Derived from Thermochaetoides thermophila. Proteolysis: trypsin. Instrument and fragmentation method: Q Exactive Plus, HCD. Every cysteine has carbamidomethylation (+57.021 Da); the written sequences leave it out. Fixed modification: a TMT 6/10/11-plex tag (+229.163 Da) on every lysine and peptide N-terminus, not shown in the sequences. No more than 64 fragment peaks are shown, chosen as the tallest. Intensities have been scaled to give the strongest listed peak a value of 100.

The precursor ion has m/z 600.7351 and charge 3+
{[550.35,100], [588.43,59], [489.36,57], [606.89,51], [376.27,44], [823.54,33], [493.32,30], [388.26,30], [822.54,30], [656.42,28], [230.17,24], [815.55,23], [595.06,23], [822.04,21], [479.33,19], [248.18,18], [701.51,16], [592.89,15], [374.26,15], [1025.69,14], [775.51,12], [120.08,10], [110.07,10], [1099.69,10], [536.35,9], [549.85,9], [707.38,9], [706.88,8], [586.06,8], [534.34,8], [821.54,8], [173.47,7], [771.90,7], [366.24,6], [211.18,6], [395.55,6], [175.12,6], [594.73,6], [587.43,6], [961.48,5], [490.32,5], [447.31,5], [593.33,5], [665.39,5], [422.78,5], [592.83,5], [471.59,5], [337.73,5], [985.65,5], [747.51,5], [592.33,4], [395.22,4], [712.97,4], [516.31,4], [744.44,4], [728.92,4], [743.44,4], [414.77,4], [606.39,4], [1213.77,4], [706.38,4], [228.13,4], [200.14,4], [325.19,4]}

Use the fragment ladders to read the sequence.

The precursor appears at m/z 600.7351 with charge 3+; its neutral mass is 1799.183 Da.

y ladder, starting at 19.018 for water plus a proton, read from the C-terminus:
y1 376.27: +357.25 = K(+229.16)
y2 489.36: +113.09 = L/I
y3 588.43: +99.07 = V
y4 701.51: +113.08 = L/I
y5 815.55: +114.04 = N
y7 1025.69: +210.14 = possibly L/I + P (order not shown)
y9 1213.77: +188.08 = possibly G + M, or S + T (order not shown)
Step from the last y ion to MH+: 586.42 = K(+229.16) with the terminal +229.16

The b-ion series, read from the N-terminus, with a start of 1.007 (one proton):
b1 587.43: +586.42 = K(+229.16) with the terminal +229.16
b3 775.51: +188.08 = possibly G + M, or S + T (order not shown)
b5 985.65: +210.14 = possibly L/I + P (order not shown)
b6 1099.69: +114.04 = N

These singly charged ions give only part of the sequence: K[188.08][210.14]NLVLK. Any L could be I.

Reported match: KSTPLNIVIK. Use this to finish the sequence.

Gap 188.08 -> ST (188.080)
Gap 210.14 -> PL (210.137)
Whole peptide: calculated 1799.185 Da, measured 1799.183.

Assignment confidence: 99%
Interpreted peaks: 200.14 is int. LN-28, 228.13 is int. LN, 230.17 is whole tag, 325.19 is int. PLN, 337.73 is b2^2, 376.27 is y1, 388.26 is b3^2, 489.36 is y2, 493.32 is b5^2, 550.35 is b6^2, 587.43 is b1, 588.43 is y3, 594.73 is precursor-18^3, 595.06 is precursor-17^3, 606.89 is b7^2, 656.42 is b8^2, 701.51 is y4, 712.97 is b9^2, 747.51 is a3, 775.51 is b3, 815.55 is y5, 985.65 is b5, 1025.69 is y7, 1099.69 is b6, 1213.77 is y9